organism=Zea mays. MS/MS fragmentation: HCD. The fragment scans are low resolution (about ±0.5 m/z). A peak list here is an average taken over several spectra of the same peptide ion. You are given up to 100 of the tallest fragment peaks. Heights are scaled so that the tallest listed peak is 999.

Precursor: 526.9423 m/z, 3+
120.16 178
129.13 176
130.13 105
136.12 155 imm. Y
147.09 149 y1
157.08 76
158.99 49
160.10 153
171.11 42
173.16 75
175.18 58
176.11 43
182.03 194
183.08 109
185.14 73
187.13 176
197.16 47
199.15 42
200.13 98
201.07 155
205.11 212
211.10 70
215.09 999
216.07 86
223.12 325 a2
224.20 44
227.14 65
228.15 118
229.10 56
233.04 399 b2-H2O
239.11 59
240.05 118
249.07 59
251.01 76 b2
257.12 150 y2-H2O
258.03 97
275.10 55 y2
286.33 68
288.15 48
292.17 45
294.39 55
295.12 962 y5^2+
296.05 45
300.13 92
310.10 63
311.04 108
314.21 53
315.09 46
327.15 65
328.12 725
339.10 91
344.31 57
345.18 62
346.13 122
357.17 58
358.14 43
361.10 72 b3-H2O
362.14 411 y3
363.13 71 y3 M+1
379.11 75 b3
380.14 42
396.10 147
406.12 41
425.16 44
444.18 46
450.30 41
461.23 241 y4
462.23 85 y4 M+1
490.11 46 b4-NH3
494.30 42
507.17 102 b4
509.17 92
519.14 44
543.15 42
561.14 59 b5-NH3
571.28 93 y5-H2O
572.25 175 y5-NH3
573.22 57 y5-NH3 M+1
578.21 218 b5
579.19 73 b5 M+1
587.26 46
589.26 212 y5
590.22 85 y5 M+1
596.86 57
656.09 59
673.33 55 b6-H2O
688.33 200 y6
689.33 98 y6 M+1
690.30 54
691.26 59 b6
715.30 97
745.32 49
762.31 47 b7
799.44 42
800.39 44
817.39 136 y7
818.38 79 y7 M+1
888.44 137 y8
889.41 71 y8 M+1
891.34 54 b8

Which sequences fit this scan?
SYQQALAEVQVSQK (confident, 99%)

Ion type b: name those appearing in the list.
b2, b3, b4, b5, b6, b7 and b8.

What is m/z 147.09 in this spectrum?
At m/z 147.09 the ion is y1, which denotes the last residue (K), charge 1+.

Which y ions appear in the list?
y1, y2, y3, y4, y5, y6, y7 and y8.